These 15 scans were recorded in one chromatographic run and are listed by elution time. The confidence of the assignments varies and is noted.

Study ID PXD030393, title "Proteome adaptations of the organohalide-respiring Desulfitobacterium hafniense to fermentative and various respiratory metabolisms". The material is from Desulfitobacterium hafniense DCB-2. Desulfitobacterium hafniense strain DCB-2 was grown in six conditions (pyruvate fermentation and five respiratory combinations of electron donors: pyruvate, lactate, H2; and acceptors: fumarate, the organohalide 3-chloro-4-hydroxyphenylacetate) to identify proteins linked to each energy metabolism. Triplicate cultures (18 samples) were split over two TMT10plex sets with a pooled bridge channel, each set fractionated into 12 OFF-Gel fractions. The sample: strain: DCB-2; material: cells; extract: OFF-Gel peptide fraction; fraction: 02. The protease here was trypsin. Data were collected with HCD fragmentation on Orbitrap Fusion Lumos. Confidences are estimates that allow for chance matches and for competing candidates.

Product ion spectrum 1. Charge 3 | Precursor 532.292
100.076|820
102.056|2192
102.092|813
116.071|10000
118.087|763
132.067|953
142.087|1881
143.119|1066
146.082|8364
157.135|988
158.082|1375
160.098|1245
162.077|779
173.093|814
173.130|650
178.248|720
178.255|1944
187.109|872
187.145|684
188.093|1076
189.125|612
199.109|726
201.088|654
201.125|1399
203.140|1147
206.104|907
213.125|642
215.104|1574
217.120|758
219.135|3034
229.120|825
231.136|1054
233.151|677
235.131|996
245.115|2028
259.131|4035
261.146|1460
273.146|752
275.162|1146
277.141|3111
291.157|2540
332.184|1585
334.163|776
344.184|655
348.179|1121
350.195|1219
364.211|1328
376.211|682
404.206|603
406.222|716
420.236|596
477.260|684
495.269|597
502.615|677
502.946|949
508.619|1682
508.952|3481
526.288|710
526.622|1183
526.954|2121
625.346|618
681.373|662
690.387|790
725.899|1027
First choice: unknown
Precursor neutral mass: 1593.854 Da

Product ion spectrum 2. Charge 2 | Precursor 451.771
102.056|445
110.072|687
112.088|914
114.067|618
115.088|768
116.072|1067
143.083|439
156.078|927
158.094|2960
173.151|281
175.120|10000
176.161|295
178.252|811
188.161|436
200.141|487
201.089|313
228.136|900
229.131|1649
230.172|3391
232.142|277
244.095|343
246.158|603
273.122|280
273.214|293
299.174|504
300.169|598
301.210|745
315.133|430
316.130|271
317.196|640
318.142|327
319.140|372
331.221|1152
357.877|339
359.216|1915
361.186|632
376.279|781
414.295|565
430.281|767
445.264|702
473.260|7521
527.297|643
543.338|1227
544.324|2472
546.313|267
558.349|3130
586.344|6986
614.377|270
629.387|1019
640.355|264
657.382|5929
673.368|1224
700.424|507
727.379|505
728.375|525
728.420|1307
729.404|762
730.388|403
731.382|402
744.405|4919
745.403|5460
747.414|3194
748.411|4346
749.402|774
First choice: none found
Precursor neutral mass: 901.527 Da

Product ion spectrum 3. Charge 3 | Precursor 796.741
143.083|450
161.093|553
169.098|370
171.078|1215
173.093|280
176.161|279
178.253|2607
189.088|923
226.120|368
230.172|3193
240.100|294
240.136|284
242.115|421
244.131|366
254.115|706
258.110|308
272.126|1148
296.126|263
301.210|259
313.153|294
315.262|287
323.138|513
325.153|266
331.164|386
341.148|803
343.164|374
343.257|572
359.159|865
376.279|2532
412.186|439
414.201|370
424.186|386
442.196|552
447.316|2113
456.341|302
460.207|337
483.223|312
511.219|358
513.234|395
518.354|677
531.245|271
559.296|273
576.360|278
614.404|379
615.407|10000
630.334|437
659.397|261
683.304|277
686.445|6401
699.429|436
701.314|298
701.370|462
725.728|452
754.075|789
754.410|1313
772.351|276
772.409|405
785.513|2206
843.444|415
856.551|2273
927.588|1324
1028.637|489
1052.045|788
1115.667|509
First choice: [+229.1629]-ILNEM[+15.9949]RDQYEQM[+15.9949]AEK[+229.1629]
Est. probability: 0.45
Precursor neutral mass: 2387.201 Da
Peak annotations:
143.083|450 none
161.093|553 none
169.098|370 none
171.078|1215 none
173.093|280 none
176.161|279 none
178.253|2607 none
189.088|923 none
226.120|368 none
230.172|3193 whole tag
240.100|294 none
240.136|284 none
242.115|421 none
244.131|366 none
254.115|706 none
258.110|308 none
272.126|1148 none
296.126|263 none
301.210|259 none
313.153|294 none
315.262|287 a1
323.138|513 none
325.153|266 none
331.164|386 none
341.148|803 none
343.164|374 none
343.257|572 b1
359.159|865 none
376.279|2532 y1
412.186|439 none
414.201|370 none
424.186|386 none
442.196|552 none
447.316|2113 none
456.341|302 b2
460.207|337 none
483.223|312 none
511.219|358 none
513.234|395 none
518.354|677 none
531.245|271 none
559.296|273 b7++
576.360|278 y3
614.404|379 none
615.407|10000 none
630.334|437 none
659.397|261 y4-CH4SO
683.304|277 none
686.445|6401 none
699.429|436 b4
701.314|298 none
701.370|462 none
725.728|452 none
754.075|789 none
754.410|1313 none
772.351|276 none
772.409|405 none
785.513|2206 none
843.444|415 none
856.551|2273 none
927.588|1324 none
1028.637|489 none
1052.045|788 none
1115.667|509 none

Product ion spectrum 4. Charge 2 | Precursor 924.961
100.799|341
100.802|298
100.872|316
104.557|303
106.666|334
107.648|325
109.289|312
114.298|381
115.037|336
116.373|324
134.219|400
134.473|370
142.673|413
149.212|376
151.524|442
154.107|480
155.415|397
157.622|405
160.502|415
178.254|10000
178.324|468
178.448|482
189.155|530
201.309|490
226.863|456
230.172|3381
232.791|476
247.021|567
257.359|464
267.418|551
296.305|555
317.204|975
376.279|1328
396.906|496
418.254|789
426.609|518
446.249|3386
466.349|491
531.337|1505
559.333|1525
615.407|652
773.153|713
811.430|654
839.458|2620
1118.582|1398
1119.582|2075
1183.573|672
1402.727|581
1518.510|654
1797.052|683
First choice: no reliable match
Precursor neutral mass: 1847.907 Da

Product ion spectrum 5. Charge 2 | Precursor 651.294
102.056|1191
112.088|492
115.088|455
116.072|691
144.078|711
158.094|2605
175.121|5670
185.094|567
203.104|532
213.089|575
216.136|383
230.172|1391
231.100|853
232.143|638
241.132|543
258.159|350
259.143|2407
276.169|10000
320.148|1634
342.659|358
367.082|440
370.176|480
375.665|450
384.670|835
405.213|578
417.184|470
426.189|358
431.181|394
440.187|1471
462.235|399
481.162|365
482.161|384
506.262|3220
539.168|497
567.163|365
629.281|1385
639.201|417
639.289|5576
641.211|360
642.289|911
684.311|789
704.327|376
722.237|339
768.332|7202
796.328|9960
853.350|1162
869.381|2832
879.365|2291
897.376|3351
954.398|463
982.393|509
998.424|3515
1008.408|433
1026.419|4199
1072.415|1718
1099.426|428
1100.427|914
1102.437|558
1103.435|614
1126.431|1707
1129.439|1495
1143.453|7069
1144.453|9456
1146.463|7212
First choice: no peptide assigned
Precursor neutral mass: 1300.573 Da

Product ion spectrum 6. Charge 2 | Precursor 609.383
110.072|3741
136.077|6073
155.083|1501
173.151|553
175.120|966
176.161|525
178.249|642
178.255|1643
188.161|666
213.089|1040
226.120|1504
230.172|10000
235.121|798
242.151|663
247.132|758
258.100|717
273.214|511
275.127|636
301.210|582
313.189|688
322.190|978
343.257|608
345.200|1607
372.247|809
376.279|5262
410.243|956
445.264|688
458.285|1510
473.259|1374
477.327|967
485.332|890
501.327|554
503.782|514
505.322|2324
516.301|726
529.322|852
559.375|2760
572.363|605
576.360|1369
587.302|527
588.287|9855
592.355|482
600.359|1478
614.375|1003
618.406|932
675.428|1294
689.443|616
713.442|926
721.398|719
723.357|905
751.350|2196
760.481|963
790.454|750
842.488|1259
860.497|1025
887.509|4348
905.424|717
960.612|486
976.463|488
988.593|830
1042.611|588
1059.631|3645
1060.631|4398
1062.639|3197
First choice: [+229.1629]-LAADLEK[+229.1629]
Est. probability: 0.65
Precursor neutral mass: 1216.751 Da
Peak annotations:
110.072|3741 none
136.077|6073 none
155.083|1501 none
173.151|553 none
175.120|966 none
176.161|525 none
178.249|642 none
178.255|1643 none
188.161|666 none
213.089|1040 none
226.120|1504 none
230.172|10000 whole tag
235.121|798 none
242.151|663 none
247.132|758 none
258.100|717 none
273.214|511 none
275.127|636 none
301.210|582 none
313.189|688 none
322.190|978 none
343.257|608 b1
345.200|1607 none
372.247|809 none
376.279|5262 y1
410.243|956 none
445.264|688 none
458.285|1510 none
473.259|1374 none
477.327|967 none
485.332|890 b3
501.327|554 none
503.782|514 none
505.322|2324 y2
516.301|726 none
529.322|852 none
559.375|2760 none
572.363|605 a4
576.360|1369 none
587.302|527 none
588.287|9855 none
592.355|482 none
600.359|1478 b4
614.375|1003 none
618.406|932 y3
675.428|1294 none
689.443|616 none
713.442|926 b5
721.398|719 none
723.357|905 none
751.350|2196 none
760.481|963 none
790.454|750 none
842.488|1259 b6
860.497|1025 none
887.509|4348 none
905.424|717 none
960.612|486 none
976.463|488 none
988.593|830 none
1042.611|588 none
1059.631|3645 none
1060.631|4398 none
1062.639|3197 none

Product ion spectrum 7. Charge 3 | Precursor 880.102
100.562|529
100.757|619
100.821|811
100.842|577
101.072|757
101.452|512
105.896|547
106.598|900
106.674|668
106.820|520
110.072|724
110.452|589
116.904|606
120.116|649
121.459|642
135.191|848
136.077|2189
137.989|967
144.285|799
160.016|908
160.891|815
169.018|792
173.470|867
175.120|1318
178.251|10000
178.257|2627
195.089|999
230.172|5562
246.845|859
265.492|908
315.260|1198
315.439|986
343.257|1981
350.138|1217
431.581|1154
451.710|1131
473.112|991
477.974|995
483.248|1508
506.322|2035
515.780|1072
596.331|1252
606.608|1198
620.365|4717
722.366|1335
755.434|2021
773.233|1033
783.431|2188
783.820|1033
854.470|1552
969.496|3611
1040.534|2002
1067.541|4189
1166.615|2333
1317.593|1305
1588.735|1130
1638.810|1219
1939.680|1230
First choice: [+229.1629]-IYNYADASDETVGSAQQIHGNR
Est. probability: 0.99
Molecular formula: C109[13C]4H173N32[15N]O40
Explained intensity: 48%
Backbone bonds with an ion: 12 of 21
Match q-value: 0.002
Protein: Uncharacterized protein (Dhaf_3208, B8G1H5)
Location: 55-76
Precursor neutral mass: 2637.284 Da
Peak annotations:
100.562|529 none
100.757|619 none
100.821|811 none
100.842|577 none
101.072|757 imm Q
101.452|512 none
105.896|547 none
106.598|900 none
106.674|668 none
106.820|520 none
110.072|724 imm H
110.452|589 none
116.904|606 none
120.116|649 none
121.459|642 none
135.191|848 none
136.077|2189 imm Y
137.989|967 none
144.285|799 none
160.016|908 none
160.891|815 none
169.018|792 none
173.470|867 none
175.120|1318 y1
178.251|10000 none
178.257|2627 none
195.089|999 none
230.172|5562 whole tag
246.845|859 none
265.492|908 none
315.260|1198 a1
315.439|986 none
343.257|1981 b1
350.138|1217 internal YAD
431.581|1154 none
451.710|1131 none
473.112|991 none
477.974|995 none
483.248|1508 y4
506.322|2035 b2
515.780|1072 none
596.331|1252 y5
606.608|1198 none
620.365|4717 b3
722.366|1335 none
755.434|2021 a4
773.233|1033 none
783.431|2188 b4
783.820|1033 none
854.470|1552 b5
969.496|3611 b6
1040.534|2002 b7
1067.541|4189 y10
1166.615|2333 y11
1317.593|1305 none
1588.735|1130 none
1638.810|1219 none
1939.680|1230 none

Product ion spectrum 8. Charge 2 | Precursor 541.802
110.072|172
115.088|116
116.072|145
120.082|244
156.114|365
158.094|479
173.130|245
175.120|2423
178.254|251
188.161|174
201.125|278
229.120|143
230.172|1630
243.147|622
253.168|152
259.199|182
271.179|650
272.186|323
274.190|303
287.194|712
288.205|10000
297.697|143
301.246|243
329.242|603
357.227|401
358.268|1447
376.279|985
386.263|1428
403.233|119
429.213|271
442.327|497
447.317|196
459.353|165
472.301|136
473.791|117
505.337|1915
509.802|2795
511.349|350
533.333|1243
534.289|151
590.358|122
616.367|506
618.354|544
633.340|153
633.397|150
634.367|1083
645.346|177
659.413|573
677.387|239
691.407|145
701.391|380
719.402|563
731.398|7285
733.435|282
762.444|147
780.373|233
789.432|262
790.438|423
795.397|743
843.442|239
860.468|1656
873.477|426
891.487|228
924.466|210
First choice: [+229.1629]-GVFM[+15.9949]DIR
Est. probability: 0.80
Precursor neutral mass: 1081.589 Da
Peak annotations:
110.072|172 none
115.088|116 none
116.072|145 none
120.082|244 imm F
156.114|365 none
158.094|479 y1-NH3
173.130|245 none
175.120|2423 y1
178.254|251 none
188.161|174 none
201.125|278 internal DI-CO
229.120|143 internal DI
230.172|1630 whole tag
243.147|622 none
253.168|152 none
259.199|182 a1
271.179|650 y2-NH3
272.186|323 none
274.190|303 none
287.194|712 b1
288.205|10000 y2
297.697|143 none
301.246|243 none
329.242|603 none
357.227|401 none
358.268|1447 a2
376.279|985 none
386.263|1428 b2
403.233|119 y3
429.213|271 none
442.327|497 none
447.317|196 none
459.353|165 none
472.301|136 none
473.791|117 none
505.337|1915 a3
509.802|2795 precursor-CH4SO++
511.349|350 none
533.333|1243 b3
534.289|151 none
590.358|122 none
616.367|506 b4-CH4SO
618.354|544 none
633.340|153 y5-CH4SO
633.397|150 none
634.367|1083 none
645.346|177 none
659.413|573 none
677.387|239 none
691.407|145 none
701.391|380 none
719.402|563 none
731.398|7285 b5-CH4SO
733.435|282 none
762.444|147 none
780.373|233 none
789.432|262 none
790.438|423 none
795.397|743 b5
843.442|239 none
860.468|1656 none
873.477|426 none
891.487|228 none
924.466|210 none

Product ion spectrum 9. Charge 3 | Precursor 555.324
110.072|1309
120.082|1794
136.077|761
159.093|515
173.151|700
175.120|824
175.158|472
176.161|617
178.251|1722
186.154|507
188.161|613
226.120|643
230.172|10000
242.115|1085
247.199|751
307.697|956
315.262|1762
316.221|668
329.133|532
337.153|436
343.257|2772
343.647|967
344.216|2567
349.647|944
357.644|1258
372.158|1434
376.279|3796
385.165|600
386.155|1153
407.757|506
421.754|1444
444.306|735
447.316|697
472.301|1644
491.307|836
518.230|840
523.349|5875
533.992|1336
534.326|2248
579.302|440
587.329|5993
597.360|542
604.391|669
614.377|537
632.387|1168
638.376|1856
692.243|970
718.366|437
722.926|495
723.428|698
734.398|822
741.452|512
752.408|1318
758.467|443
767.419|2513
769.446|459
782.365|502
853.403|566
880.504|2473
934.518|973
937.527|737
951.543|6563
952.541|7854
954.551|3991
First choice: [+229.1629]-IRDIDM[+15.9949]ALDK[+229.1629]
Est. probability: 0.75
Precursor neutral mass: 1662.950 Da
Peak annotations:
110.072|1309 none
120.082|1794 none
136.077|761 none
159.093|515 none
173.151|700 none
175.120|824 none
175.158|472 none
176.161|617 none
178.251|1722 none
186.154|507 none
188.161|613 none
226.120|643 none
230.172|10000 whole tag
242.115|1085 none
247.199|751 none
307.697|956 b3++
315.262|1762 a1
316.221|668 none
329.133|532 none
337.153|436 none
343.257|2772 b1
343.647|967 none
344.216|2567 none
349.647|944 none
357.644|1258 none
372.158|1434 none
376.279|3796 y1
385.165|600 none
386.155|1153 none
407.757|506 none
421.754|1444 b5++
444.306|735 none
447.316|697 none
472.301|1644 none
491.307|836 y2
518.230|840 none
523.349|5875 none
533.992|1336 precursor-CH4SO+++
534.326|2248 precursor-CH4SO+++ iso1
579.302|440 none
587.329|5993 b8++
597.360|542 b3-NH3
604.391|669 y3
614.377|537 none
632.387|1168 none
638.376|1856 none
692.243|970 none
718.366|437 none
722.926|495 none
723.428|698 none
734.398|822 none
741.452|512 none
752.408|1318 none
758.467|443 y5-CH4SO
767.419|2513 none
769.446|459 none
782.365|502 none
853.403|566 none
880.504|2473 none
934.518|973 none
937.527|737 none
951.543|6563 none
952.541|7854 none
954.551|3991 none

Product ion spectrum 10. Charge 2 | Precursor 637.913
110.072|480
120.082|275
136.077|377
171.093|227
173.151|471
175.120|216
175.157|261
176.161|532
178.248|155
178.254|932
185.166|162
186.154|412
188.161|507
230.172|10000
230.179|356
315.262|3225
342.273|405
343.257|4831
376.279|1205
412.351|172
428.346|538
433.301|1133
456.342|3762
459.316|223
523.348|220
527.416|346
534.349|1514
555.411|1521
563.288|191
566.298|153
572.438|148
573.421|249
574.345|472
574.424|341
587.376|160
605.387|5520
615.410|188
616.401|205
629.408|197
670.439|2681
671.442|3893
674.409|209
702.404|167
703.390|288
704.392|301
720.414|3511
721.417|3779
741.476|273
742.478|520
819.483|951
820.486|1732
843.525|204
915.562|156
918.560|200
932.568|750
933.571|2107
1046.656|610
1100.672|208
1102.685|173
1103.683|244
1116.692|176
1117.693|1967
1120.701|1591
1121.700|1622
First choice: unknown
Precursor neutral mass: 1273.811 Da

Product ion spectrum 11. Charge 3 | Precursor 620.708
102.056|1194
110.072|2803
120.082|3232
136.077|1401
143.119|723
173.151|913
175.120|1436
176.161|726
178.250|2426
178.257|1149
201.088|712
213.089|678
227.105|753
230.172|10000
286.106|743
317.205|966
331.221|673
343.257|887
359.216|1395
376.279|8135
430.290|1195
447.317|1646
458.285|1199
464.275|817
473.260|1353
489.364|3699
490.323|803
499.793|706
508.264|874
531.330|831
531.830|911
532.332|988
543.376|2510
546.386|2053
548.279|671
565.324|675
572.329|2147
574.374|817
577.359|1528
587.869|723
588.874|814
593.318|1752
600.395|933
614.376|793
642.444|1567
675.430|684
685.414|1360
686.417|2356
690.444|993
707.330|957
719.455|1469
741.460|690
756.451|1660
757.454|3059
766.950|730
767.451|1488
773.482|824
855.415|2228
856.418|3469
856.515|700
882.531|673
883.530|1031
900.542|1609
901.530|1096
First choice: [+229.1629]-LAYLTAPPEEVAK[+229.1629]
Est. probability: 0.95
Molecular formula: C81[13C]8H144N16[15N]2O24
Explained intensity: 32%
Backbone bonds with an ion: 9 of 12
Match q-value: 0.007
Protein: Beta-lactamase domain protein (Dhaf_4526, B8FWM9)
Location: 135-147
Precursor neutral mass: 1859.102 Da
Peak annotations:
102.056|1194 imm E
110.072|2803 none
120.082|3232 none
136.077|1401 imm Y
143.119|723 none
173.151|913 none
175.120|1436 none
176.161|726 none
178.250|2426 none
178.257|1149 none
201.088|712 none
213.089|678 none
227.105|753 none
230.172|10000 whole tag
286.106|743 none
317.205|966 none
331.221|673 none
343.257|887 b1
359.216|1395 none
376.279|8135 y1
430.290|1195 y2-NH3
447.317|1646 y2
458.285|1199 none
464.275|817 none
473.260|1353 none
489.364|3699 none
490.323|803 none
499.793|706 y7++
508.264|874 none
531.330|831 none
531.830|911 none
532.332|988 none
543.376|2510 none
546.386|2053 y3
548.279|671 none
565.324|675 none
572.329|2147 none
574.374|817 none
577.359|1528 b3
587.869|723 none
588.874|814 none
593.318|1752 none
600.395|933 none
614.376|793 none
642.444|1567 none
675.430|684 y4
685.414|1360 none
686.417|2356 none
690.444|993 b4
707.330|957 none
719.455|1469 none
741.460|690 none
756.451|1660 none
757.454|3059 none
766.950|730 none
767.451|1488 none
773.482|824 b5-H2O
855.415|2228 none
856.418|3469 none
856.515|700 none
882.531|673 none
883.530|1031 none
900.542|1609 none
901.530|1096 y6
Probable co-eluting peptide: [+229.1629]-SLIVNGSIETELK[+229.1629], charge 3, m/z 621.05; its peaks: y2 489.364, b3 543.376, b4 642.444, y4 719.455, b7 900.542

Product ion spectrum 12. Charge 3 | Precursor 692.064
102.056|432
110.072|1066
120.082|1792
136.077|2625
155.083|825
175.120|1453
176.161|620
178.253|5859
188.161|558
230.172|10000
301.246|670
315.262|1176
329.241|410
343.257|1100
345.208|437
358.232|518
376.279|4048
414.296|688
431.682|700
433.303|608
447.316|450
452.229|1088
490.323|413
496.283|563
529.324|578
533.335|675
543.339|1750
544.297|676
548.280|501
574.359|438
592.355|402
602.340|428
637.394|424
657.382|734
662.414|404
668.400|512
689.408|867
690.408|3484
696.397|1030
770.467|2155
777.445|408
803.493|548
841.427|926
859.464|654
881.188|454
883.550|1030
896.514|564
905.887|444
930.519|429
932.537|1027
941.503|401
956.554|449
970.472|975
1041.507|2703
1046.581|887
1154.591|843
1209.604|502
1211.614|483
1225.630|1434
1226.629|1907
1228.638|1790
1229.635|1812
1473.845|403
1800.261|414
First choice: [+229.1629]-QGEILLFNPGSPTDK[+229.1629]
Est. probability: 0.98
Molecular formula: C88[13C]8H154N20[15N]2O28
Explained intensity: 32%
Backbone bonds with an ion: 9 of 14
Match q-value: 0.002
Protein: Phosphoesterase (Dhaf_3036, B8FZZ8)
Location: 122-136
Precursor neutral mass: 2073.170 Da
Peak annotations:
102.056|432 imm E
110.072|1066 none
120.082|1792 imm F
136.077|2625 none
155.083|825 none
175.120|1453 none
176.161|620 none
178.253|5859 none
188.161|558 none
230.172|10000 whole tag
301.246|670 none
315.262|1176 none
329.241|410 none
343.257|1100 none
345.208|437 y4++
358.232|518 b1
376.279|4048 y1
414.296|688 none
431.682|700 none
433.303|608 none
447.316|450 none
452.229|1088 none
490.323|413 none
496.283|563 none
529.324|578 none
533.335|675 none
543.339|1750 none
544.297|676 b3
548.280|501 none
574.359|438 none
592.355|402 y3
602.340|428 none
637.394|424 none
657.382|734 b4
662.414|404 none
668.400|512 none
689.408|867 y4
690.408|3484 none
696.397|1030 none
770.467|2155 b5
777.445|408 none
803.493|548 none
841.427|926 none
859.464|654 none
881.188|454 none
883.550|1030 b6
896.514|564 none
905.887|444 none
930.519|429 y7
932.537|1027 none
941.503|401 none
956.554|449 none
970.472|975 none
1041.507|2703 none
1046.581|887 none
1154.591|843 none
1209.604|502 none
1211.614|483 none
1225.630|1434 none
1226.629|1907 none
1228.638|1790 none
1229.635|1812 none
1473.845|403 none
1800.261|414 none
Probable co-eluting peptide: [+229.1629]-IAEFIENYR, charge 2, m/z 692.38; its peaks: y1 175.120, b2 414.296, y3 452.229, b3 543.339, b4 690.408, b5 803.493, y6 841.427, b6 932.537, y7 970.472, y8 1041.507, b7 1046.581

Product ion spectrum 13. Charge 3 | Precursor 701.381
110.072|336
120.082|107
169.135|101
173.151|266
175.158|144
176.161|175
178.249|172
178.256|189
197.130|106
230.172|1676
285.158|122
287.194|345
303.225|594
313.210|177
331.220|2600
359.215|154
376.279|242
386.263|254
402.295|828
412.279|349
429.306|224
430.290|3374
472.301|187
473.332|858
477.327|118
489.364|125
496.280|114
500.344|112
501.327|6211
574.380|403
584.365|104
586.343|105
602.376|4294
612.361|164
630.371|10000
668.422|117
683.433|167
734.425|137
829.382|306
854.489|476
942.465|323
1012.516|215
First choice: [+229.1629]-ELPVADHVYDLFTPTR
Est. probability: 0.85
Molecular formula: C94[13C]4H149N22[15N]O28
Explained intensity: 17%
Backbone bonds with an ion: 7 of 15
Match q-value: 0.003
Protein: Transcriptional regulator, MerR family (Dhaf_0226, B8G0M5)
Location: 243-258
Precursor neutral mass: 2101.121 Da
Peak annotations:
110.072|336 imm H
120.082|107 imm F
169.135|101 none
173.151|266 none
175.158|144 none
176.161|175 none
178.249|172 none
178.256|189 none
197.130|106 none
230.172|1676 whole tag
285.158|122 none
287.194|345 none
303.225|594 none
313.210|177 none
331.220|2600 a1
359.215|154 b1
376.279|242 none
386.263|254 none
402.295|828 none
412.279|349 none
429.306|224 none
430.290|3374 none
472.301|187 b2
473.332|858 none
477.327|118 none
489.364|125 none
496.280|114 b7++
500.344|112 none
501.327|6211 none
574.380|403 none
584.365|104 none
586.343|105 none
602.376|4294 none
612.361|164 none
630.371|10000 none
668.422|117 b4
683.433|167 none
734.425|137 y6
829.382|306 none
854.489|476 b6
942.465|323 none
1012.516|215 y8

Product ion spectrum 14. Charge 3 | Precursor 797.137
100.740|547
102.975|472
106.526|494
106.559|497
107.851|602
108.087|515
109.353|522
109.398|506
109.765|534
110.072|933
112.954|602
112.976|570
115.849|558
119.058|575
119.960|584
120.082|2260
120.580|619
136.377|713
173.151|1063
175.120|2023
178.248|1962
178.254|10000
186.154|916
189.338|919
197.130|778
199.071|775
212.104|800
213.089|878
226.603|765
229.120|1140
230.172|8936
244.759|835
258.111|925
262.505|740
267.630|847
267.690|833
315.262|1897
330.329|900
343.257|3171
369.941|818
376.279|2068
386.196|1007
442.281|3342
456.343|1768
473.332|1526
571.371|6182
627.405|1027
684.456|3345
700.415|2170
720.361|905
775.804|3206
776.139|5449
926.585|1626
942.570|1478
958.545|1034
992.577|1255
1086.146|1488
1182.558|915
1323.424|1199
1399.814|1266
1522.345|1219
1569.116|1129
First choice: [+229.1629]-LIDILEPTSK[+229.1629]TVDALM[+15.9949]R
Est. probability: 0.85
Molecular formula: C100[13C]8H187N23[15N]2O32S
Explained intensity: 43%
Backbone bonds with an ion: 7 of 16
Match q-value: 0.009
Protein: Small ribosomal subunit protein uS10 (rpsJ, B8G1W5)
Location: 73-89
Precursor neutral mass: 2388.389 Da
Peak annotations:
100.740|547 none
102.975|472 none
106.526|494 none
106.559|497 none
107.851|602 none
108.087|515 none
109.353|522 none
109.398|506 none
109.765|534 none
110.072|933 none
112.954|602 none
112.976|570 none
115.849|558 none
119.058|575 none
119.960|584 none
120.082|2260 none
120.580|619 none
136.377|713 none
173.151|1063 none
175.120|2023 y1
178.248|1962 none
178.254|10000 none
186.154|916 none
189.338|919 none
197.130|778 none
199.071|775 none
212.104|800 none
213.089|878 none
226.603|765 none
229.120|1140 none
230.172|8936 whole tag
244.759|835 none
258.111|925 none
262.505|740 none
267.630|847 none
267.690|833 none
315.262|1897 a1
330.329|900 none
343.257|3171 b1
369.941|818 none
376.279|2068 none
386.196|1007 none
442.281|3342 y4-CH4SO
456.343|1768 b2
473.332|1526 none
571.371|6182 b3
627.405|1027 none
684.456|3345 b4
700.415|2170 none
720.361|905 none
775.804|3206 precursor-CH4SO+++
776.139|5449 precursor-CH4SO+++ iso1
926.585|1626 b6
942.570|1478 b13++
958.545|1034 none
992.577|1255 none
1086.146|1488 none
1182.558|915 none
1323.424|1199 none
1399.814|1266 none
1522.345|1219 none
1569.116|1129 none

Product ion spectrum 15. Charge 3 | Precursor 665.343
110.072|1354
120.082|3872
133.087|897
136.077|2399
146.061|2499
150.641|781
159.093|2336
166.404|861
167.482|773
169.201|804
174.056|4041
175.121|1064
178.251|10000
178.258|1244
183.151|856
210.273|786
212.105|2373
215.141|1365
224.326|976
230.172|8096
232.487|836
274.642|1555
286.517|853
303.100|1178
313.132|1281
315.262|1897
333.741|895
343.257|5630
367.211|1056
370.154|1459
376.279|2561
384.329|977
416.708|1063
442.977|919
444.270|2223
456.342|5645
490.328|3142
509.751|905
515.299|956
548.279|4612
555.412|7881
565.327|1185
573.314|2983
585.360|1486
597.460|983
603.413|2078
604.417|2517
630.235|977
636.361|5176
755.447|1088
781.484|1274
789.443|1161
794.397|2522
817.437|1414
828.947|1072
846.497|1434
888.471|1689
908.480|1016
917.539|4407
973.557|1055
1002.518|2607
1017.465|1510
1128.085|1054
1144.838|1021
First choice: unidentified
Precursor neutral mass: 1993.007 Da